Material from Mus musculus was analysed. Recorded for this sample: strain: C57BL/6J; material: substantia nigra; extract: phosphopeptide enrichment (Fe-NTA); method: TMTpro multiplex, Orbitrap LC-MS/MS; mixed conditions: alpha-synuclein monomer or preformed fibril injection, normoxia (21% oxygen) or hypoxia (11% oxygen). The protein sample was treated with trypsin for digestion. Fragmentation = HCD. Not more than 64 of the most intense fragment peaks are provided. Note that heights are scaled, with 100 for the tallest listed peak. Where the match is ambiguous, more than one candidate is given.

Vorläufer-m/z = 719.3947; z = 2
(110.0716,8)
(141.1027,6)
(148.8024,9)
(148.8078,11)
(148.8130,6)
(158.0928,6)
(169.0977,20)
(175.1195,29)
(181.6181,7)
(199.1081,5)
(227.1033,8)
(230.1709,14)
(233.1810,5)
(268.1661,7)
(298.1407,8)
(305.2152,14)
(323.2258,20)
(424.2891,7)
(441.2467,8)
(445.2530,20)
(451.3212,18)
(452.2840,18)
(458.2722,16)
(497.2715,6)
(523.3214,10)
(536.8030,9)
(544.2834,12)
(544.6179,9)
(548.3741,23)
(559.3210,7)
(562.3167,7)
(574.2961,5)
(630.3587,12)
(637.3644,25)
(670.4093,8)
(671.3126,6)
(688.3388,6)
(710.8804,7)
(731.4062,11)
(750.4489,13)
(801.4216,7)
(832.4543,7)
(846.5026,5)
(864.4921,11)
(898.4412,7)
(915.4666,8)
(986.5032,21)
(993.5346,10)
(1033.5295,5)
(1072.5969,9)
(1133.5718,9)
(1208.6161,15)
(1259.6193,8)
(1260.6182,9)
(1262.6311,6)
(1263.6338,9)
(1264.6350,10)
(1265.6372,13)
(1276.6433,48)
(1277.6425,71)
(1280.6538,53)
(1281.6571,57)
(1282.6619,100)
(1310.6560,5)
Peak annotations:
  175.1195 y_1+ +R
  445.2530 y_4+ +QAA
  574.2961 y_5+ +E
  688.3388 y_6+ +N
  801.4216 y_7+ +L
  915.4666 y_8+ +N
  986.5032 y_9+ +A
  452.2840 b_1+ +(tmtpro)-F
  523.3214 b_2+ +A
  637.3644 b_3+ +N
  750.4489 b_4+ +L
  864.4921 b_5+ +N
  993.5346 b_6+ +E
  158.0928 y_1-NH3+
  671.3126 y_6-NH3+
  898.4412 y_8-NH3+
  424.2891 a_1+
  710.8804 precursor-NH3++
  305.2152 tag ion
Top candidate: (tmtpro)-FANLNEQAAR (confidence 99%)
Modifications: a TMTpro tag on the N-terminus
Elemental formula: C56[13C]7H101N17[15N]2O19
Precursor mass error: +3.6 ppm
Backbone bonds with an ion: 7 of 9
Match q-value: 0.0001
Order taken from the database: Q7-A9